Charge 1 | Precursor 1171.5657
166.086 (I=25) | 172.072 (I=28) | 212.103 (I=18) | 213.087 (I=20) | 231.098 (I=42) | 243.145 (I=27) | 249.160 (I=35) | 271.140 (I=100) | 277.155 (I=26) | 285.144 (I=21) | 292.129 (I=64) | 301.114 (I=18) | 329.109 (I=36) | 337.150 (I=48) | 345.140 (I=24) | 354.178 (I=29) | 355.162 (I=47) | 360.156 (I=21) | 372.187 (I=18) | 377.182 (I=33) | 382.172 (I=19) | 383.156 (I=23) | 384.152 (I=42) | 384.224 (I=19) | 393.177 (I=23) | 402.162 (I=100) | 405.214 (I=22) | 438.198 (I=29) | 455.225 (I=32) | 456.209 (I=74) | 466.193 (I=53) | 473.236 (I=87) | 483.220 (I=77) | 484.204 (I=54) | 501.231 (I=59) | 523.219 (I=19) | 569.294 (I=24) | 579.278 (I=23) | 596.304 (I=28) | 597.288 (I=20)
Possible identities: {"TENGVIYQTF": 0.99}
Elemental formula: C53H78N12O18; Error: +2.3 ppm; Backbone bonds with an ion: 5 of 9; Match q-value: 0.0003; Order not fixed by the main ion series: T1-E2, I6-T9
Interpreted peaks: 166.086 (y1) | 231.098 (b2) | 271.140 (internal NGV) | 301.114 (internal ENG) | 345.140 (b3) | 377.182 (y3-H2O) | 384.224 (internal NGVI) | 393.177 (internal YQT) | 402.162 (b4) | 405.214 (internal IYQ) | 473.236 (a5) | 483.220 (b5-H2O) | 484.204 (b5-NH3) | 501.231 (b5) | 596.304 (b6-H2O) | 597.288 (b6-NH3)

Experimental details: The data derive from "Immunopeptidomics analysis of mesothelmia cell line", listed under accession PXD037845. The origin of the sample is Homo sapiens. No digest: the peptides were measured without adding a protease. Analysis was carried out on Orbitrap Fusion.